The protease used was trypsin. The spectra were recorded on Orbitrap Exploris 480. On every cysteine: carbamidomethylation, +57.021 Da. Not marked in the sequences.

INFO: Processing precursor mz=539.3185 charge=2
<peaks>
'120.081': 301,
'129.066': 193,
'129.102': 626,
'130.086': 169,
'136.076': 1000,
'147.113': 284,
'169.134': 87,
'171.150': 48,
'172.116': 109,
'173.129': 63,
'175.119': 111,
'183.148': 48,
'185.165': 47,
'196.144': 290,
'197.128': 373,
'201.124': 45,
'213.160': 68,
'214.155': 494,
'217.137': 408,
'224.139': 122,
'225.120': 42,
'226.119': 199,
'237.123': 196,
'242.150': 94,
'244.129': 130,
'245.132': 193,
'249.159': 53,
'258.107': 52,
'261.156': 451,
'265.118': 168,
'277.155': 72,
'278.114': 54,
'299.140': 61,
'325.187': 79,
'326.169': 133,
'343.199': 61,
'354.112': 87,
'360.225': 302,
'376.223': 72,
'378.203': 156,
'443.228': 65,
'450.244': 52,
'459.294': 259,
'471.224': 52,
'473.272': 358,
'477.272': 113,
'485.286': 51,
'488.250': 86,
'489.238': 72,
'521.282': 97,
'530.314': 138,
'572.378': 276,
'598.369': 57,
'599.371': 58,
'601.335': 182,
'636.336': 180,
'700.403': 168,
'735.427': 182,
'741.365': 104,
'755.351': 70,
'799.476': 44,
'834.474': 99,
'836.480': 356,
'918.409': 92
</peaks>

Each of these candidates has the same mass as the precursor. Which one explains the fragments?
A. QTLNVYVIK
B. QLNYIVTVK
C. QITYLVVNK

Answer: C, QITYLVVNK.

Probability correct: 99%
Labelled peaks: 129.102: y(1)-H2O, 130.086: y(1)-NH3, 136.076: immonium Y, 147.113: y(1), 185.165: internal LV-CO, 213.160: internal LV, 214.155: a(2), 224.139: b(2)-H2O, 225.120: b(2)-NH3, 237.123: internal TY-CO, 242.150: b(2), 244.129: y(2)-NH3, 249.159: internal YL-CO, 261.156: y(2), 265.118: internal TY, 277.155: internal YL, 325.187: b(3)-H2O, 326.169: b(3)-NH3, 343.199: b(3), 360.225: y(3), 376.223: internal YLV, 378.203: internal ITY, 459.294: y(4), 477.272: internal TYLV, 488.250: b(4)-H2O, 489.238: b(4)-NH3, 530.314: parent-H2O^2, 572.378: y(5), 601.335: b(5)-H2O, 700.403: b(6)-H2O, 799.476: b(7)-H2O, 836.480: y(7)